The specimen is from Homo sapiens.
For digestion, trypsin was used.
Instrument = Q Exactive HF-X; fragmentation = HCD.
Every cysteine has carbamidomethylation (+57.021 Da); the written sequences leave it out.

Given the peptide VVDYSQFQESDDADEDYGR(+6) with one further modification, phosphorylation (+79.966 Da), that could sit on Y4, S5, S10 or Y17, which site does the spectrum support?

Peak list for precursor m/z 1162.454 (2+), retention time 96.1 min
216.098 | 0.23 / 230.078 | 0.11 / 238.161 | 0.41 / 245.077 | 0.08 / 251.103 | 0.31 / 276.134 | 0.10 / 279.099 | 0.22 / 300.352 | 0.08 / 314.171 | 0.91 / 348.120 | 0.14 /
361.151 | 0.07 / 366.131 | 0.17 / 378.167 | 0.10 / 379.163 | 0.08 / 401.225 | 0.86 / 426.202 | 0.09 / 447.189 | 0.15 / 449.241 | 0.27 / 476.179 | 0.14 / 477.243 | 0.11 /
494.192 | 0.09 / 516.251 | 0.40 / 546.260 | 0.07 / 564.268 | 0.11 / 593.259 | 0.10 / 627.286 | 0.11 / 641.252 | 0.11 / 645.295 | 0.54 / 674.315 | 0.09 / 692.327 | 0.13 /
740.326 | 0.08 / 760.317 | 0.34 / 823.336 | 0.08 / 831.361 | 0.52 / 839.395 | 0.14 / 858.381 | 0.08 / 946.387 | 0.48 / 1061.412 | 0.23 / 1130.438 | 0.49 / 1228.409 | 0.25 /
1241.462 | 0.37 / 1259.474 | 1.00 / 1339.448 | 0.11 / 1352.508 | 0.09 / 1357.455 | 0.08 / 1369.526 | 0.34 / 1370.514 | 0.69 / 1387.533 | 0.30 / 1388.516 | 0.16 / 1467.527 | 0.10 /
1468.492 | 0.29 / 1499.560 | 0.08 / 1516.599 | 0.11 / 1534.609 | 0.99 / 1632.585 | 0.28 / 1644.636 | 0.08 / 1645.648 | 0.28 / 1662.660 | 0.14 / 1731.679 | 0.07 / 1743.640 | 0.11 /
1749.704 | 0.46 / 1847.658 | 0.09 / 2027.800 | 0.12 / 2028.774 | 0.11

The modification must be on S10, not on S5, to fit b7 at 839.395, y10 at 1228.409 and y13 at 1632.585. A fit to b7 at 839.395, y10 at 1228.409 and y13 at 1632.585 is obtained with S10 and not with Y4. Agreement with y3 at 401.225, y5 at 645.295 and y7 at 831.361 is found for S10 but not for Y17. Localized to S10: VVDYSQFQES(ph)DDADEDYGR(+6).

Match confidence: 99%
Explained peaks: 216.098 -> int. SQ; 238.161 -> y2; 245.077 -> int. DE; 251.103 -> int. YS; 276.134 -> int. QF; 279.099 -> int. DY; 314.171 -> b3; 348.120 -> int. DYS-H2O; 361.151 -> int. YSQ-H2O; 366.131 -> int. DYS; 378.167 -> int. VDY; 379.163 -> int. YSQ; 401.225 -> y3; 494.192 -> int. DYSQ; 516.251 -> y4; 546.260 -> b5-H2O; 564.268 -> b5; 627.286 -> y5-H2O; 645.295 -> y5; 674.315 -> b6-H2O; 692.327 -> b6; 760.317 -> y6; 831.361 -> y7; 839.395 -> b7; 946.387 -> y8; 1061.412 -> y9; 1130.438 -> y10-H3PO4; 1228.409 -> y10; 1259.474 -> y11-H3PO4; 1339.448 -> y11-H2O; 1357.455 -> y11; 1387.533 -> y12-H3PO4; 1468.492 -> y12-NH3; 1534.609 -> y13-H3PO4; 1632.585 -> y13; 1662.660 -> y14-H3PO4; 1749.704 -> y15-H3PO4; 1847.658 -> y15; 2027.800 -> y17-H3PO4